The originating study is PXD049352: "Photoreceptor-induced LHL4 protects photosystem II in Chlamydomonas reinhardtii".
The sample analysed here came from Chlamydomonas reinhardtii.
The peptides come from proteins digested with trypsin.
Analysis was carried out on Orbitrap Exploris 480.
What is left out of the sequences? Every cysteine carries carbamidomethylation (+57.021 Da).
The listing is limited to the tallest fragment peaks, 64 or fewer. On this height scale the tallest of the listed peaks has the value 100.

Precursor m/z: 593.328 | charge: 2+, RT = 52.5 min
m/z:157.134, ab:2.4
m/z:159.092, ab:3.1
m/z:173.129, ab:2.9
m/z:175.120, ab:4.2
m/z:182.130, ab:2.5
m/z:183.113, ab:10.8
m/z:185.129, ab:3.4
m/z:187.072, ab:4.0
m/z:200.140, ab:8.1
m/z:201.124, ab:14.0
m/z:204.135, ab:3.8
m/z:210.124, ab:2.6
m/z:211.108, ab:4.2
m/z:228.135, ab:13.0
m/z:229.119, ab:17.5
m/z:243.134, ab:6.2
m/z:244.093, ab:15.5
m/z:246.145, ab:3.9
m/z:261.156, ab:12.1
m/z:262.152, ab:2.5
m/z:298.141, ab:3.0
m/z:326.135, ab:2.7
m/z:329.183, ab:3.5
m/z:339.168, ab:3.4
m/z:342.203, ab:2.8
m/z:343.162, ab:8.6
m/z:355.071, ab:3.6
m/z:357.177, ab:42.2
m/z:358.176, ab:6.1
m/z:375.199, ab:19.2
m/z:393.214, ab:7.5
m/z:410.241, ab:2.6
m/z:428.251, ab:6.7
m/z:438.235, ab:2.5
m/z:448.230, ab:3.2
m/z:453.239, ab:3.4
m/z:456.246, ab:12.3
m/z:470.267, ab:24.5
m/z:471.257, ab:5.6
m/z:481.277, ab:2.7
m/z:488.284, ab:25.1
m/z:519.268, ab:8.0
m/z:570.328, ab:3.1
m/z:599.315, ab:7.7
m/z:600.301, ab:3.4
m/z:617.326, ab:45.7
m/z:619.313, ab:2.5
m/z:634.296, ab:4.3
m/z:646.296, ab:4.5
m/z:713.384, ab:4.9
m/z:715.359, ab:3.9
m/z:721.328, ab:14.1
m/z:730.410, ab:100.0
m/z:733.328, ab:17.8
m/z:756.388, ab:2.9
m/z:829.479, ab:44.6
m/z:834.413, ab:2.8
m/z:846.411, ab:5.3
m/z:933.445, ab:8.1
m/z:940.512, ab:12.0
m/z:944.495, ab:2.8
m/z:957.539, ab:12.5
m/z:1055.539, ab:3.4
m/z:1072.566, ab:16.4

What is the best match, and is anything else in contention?
LDQVIELNGGK [99%]

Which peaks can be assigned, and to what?
200.140: int. QV-CO
201.124: a2
204.135: y2
211.108: b2-H2O
228.135: int. QV
229.119: b2
243.134: int. IE
244.093: int. DQ
261.156: y3
329.183: a3
339.168: b3-H2O
342.203: int. VIE
343.162: int. DQV
357.177: b3
358.176: y4-NH3
375.199: y4
428.251: a4
438.235: b4-H2O
456.246: b4
470.267: y9-H2O 2+
471.257: y5-NH3
488.284: y5
599.315: y6-H2O
600.301: y6-NH3
617.326: y6
713.384: y7-NH3
730.410: y7
829.479: y8
940.512: y9-NH3
957.539: y9
1055.539: y10-NH3
1072.566: y10

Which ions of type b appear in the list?
b2, b3 and b4.

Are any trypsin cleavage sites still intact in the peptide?
No site was missed.

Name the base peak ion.
The peak at m/z 730.410 is the ion y7, which here means the last 7 residues (IELNGGK), charge 1+.